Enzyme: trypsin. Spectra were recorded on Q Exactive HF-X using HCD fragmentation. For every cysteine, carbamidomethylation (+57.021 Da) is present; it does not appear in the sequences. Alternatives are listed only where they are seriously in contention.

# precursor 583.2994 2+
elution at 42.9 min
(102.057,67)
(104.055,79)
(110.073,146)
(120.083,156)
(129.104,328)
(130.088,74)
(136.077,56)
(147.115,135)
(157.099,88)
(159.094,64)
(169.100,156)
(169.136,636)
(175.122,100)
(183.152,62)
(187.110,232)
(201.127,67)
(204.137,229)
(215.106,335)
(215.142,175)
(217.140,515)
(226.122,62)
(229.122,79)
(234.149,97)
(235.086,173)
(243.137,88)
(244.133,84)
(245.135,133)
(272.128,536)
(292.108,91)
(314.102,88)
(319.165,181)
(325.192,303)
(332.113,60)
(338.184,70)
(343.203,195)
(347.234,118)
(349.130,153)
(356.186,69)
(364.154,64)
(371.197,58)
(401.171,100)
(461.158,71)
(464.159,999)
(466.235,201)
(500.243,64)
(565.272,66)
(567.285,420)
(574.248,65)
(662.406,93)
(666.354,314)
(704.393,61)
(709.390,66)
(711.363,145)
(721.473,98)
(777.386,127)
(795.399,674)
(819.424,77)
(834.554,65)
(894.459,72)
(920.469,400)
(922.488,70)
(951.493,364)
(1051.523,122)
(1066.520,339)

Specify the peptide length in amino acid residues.
The peptide has 11 residues.

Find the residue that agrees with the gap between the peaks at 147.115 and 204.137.
Gap: 57.022 | Match: glycine (G) | Residue mass: 57.021

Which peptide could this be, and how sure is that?
VN[Deamidated]GVEVTFDGK
Conf.: 99%
Other possibilities: none in contention

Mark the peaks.
- 795.40: y7
- 272.13: b3
- 567.29: y5
- 951.49: y9
- 1066.52: y10
- 215.11: b2
- 129.10: y1-H2O
- 666.35: y6
- 187.11: a2
- 204.14: y2
- 466.24: y4
- 343.20: a4
- 319.17: y3
- 120.08: immonium F
- 147.12: y1
- 777.39: y7-H2O
- 401.17: int. N[Deamidated]GVE
- 157.10: int. GV
- 244.13: a3
- 229.12: int. VE
- 130.09: y1-NH3
- 201.13: int. VT
- 102.06: immonium E
- 364.15: int. TFD
- 500.24: b5
- 371.20: b4

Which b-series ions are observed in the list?
b2, b3, b4 and b5.

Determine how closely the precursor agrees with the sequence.
Theoretical m/z 583.2904; mass error +15.4 ppm.